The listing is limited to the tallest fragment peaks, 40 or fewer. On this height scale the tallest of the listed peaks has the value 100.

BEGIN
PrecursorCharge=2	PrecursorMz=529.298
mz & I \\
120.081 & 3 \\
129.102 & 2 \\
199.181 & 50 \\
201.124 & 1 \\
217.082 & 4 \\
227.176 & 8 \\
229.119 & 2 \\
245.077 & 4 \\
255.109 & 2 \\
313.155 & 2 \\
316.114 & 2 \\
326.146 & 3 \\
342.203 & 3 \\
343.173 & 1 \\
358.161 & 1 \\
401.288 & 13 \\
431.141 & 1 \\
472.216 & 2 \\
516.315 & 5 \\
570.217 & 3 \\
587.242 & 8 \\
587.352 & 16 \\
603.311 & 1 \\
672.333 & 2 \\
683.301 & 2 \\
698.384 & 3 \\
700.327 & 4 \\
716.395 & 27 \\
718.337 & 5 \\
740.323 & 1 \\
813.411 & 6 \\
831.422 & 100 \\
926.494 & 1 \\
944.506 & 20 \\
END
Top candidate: IIDEADRIL (firm, 99%)
Calculated mass: 1056.5815 Da; Protein's organism: Caenorhabditis elegans; Measured neutral mass: 1056.581 Da; Residues the ladder does not order: none
What each peak is: a2 199.181 | int(ID-28) 201.124 | int(DE-28) 217.082 | b2 227.176 | int(ID) 229.119 | int(DE) 245.077 | int(DEA) 316.114 | b3 342.203 | int(ADR) 343.173 | int(IDE) 358.161 | y3 401.288 | int(DEAD) 431.141 | int(EADR) 472.216 | y4 516.315 | y5 587.352 | y6-18 698.384 | y6 716.395 | b7 813.411 | y7 831.422 | b8 926.494 | y8 944.506

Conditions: The sample material stems from Caenorhabditis elegans. Sample details: strain: syp-4::ha(ie29); gfp::cosa-1(meIs8); genotype: HA-tagged SYP-4, GFP-tagged COSA-1; material: meiotic nuclei from germline; time: young adult (48 hours after L1); medium: peptone-enriched nematode growth medium with E. coli OP50; treatment: bait: anti-HA antibody (SYP-4::HA); extract: anti-HA immunoprecipitation, in-gel digestion. The protease here was chymotrypsin.